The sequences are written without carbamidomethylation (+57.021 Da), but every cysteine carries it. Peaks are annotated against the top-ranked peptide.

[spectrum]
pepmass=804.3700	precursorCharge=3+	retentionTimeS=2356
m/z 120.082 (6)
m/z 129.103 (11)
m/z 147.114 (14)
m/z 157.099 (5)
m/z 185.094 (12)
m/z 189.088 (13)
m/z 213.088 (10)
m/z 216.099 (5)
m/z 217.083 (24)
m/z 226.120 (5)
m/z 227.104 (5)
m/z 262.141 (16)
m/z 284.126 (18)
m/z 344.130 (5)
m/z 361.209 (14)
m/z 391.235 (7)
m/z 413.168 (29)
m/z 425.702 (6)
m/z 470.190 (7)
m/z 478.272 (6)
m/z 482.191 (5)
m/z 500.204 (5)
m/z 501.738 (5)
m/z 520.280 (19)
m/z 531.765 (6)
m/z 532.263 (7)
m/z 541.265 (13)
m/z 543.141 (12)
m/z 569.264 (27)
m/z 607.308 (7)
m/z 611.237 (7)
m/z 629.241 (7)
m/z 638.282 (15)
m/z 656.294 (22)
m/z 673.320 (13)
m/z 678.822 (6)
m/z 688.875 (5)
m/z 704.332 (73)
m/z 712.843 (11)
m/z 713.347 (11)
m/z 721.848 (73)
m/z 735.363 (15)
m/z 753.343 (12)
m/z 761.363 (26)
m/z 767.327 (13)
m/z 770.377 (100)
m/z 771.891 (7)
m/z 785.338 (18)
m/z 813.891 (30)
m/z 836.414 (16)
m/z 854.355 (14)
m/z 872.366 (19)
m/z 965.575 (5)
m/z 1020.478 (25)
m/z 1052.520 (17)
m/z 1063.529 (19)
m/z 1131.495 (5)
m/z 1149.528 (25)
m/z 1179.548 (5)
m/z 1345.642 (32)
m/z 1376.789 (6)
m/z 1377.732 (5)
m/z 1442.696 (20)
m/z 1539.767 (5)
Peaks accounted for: 147.11 y1 +K; 262.14 y2 +D; 361.21 y3 +V; 704.33 y6 +PMD; 1020.48 y9 +SQT; 1149.53 y10 +E; 1345.64 y12 +PV; 673.32 y12(2+); 1442.70 y13 +P; 721.85 y13(2+); 1539.77 y14 +P; 770.38 y14(2+); 813.89 y15(2+) +S; 217.08 b2 +SE; 500.20 b5 +PDA; 629.24 b6 +E; 785.34 b8 +GV; 872.37 b9 +S; 129.10 y1-H2O; 501.74 y9-H2O(2+); 1131.50 y10-H2O; 712.84 y13-H2O(2+); 713.35 y13-NH3(2+); 761.36 y14-H2O(2+); 482.19 b5-H2O; 611.24 b6-H2O; 767.33 b8-H2O; 854.36 b9-H2O; 189.09 a2; 157.10 int GV; 185.09 int SP; 213.09 int PD; 216.10 int SQ; 227.10 int EP; 284.13 int PDA; 344.13 int PMD; 391.24 int PPPV; 413.17 int EPDA; 470.19 int PDAEG; 520.28 int PPPVE; 541.27 int PVESQ; 569.26 int PDAEGV
Peptide call: SEPDAEGVSPPPVESQTPMDVDK
Reliability: very high
Formula: C101H159N25O41S; Calculated monoisotopic mass: 2410.0846 Da; Error: +1.5 ppm; Share of listed intensity explained: 79%; Source protein: Homeobox protein PKNOX1 (PKNOX1, P55347); Location: 33-55; Species: Homo sapiens; Measured neutral mass: 2410.088 Da; Order not fixed by the main ion series: S1-E2, P3-A5, G7-V8, P12-V13, S15-T17, P18-D20

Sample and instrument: The sample was taken from Homo sapiens. For these spectra the fragmentation method was HCD.